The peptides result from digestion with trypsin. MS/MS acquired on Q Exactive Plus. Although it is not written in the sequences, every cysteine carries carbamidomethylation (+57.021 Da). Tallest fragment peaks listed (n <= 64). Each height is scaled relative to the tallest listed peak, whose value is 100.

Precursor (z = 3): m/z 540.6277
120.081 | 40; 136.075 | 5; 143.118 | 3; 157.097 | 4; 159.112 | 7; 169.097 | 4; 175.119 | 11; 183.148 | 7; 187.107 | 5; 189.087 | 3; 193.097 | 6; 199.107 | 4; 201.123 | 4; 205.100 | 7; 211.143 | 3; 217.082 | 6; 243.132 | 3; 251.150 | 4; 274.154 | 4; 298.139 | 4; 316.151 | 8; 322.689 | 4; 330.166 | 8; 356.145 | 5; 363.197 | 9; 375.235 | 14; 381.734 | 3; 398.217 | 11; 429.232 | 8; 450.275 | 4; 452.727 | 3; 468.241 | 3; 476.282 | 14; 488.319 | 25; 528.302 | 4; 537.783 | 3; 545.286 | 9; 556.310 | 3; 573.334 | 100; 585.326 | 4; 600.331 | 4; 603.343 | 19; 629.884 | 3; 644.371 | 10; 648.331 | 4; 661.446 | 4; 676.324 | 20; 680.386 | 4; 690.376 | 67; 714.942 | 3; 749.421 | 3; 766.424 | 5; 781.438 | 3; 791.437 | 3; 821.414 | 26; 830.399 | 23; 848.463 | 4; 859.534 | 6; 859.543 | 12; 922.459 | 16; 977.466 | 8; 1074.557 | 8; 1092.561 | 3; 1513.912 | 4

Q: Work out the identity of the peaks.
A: a2 = 159.11; b2-H2O = 169.10; y1 = 175.12; b2 = 187.11; b3-H2O = 298.14; b3 = 316.15; int SEL = 330.17; y3 = 375.24; b4 = 429.23; y8-H2O++ = 452.73; y4 = 488.32; b5 = 528.30; y10-H2O++ = 537.78; b6 = 585.33; y5 = 603.34; y6 = 690.38; b8-H2O = 781.44; y7 = 821.41; y8 = 922.46; y10-H2O = 1074.56; y10 = 1092.56

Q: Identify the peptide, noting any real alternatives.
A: VSELVGLTMSDISLR
Assignment confidence: near certain

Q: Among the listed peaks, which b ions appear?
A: b2, b3, b4, b5 and b6.

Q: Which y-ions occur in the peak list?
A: y1, y3, y4, y5, y6, y7, y8 and y10.

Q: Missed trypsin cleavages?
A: None were missed.